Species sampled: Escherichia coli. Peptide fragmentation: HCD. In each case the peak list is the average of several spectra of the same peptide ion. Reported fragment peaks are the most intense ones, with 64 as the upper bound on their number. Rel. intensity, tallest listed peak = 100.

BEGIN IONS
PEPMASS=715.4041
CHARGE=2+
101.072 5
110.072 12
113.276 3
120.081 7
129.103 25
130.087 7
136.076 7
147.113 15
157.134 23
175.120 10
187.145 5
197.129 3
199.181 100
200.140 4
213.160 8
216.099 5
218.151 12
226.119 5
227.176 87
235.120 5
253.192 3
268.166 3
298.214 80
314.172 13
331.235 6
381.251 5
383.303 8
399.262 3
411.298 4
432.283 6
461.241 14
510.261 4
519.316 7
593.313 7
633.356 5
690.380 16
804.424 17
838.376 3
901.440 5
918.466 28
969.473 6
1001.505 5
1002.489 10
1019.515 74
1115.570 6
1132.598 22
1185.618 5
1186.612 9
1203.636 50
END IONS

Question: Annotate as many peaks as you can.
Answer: 147.113 y1, 218.151 y2, 331.235 y3, 432.283 y4, 519.316 y5, 633.356 y6, 690.380 y7, 804.424 y8, 918.466 y9, 1019.515 y10, 510.261 y10²⁺, 1132.598 y11, 1203.636 y12, 227.176 b2, 298.214 b3, 411.298 b4, 129.103 y1-H2O, 130.087 y1-NH3, 200.140 y2-H2O, 901.440 y9-NH3, 1001.505 y10-H2O, 1002.489 y10-NH3, 1115.570 y11-NH3, 1185.618 y12-H2O, 1186.612 y12-NH3, 593.313 y12-H2O²⁺, 199.181 a2, 383.303 a4, 216.099 int TN, 399.262 int IAIT

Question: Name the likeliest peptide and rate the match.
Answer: IIAITNNGNSTLAK, high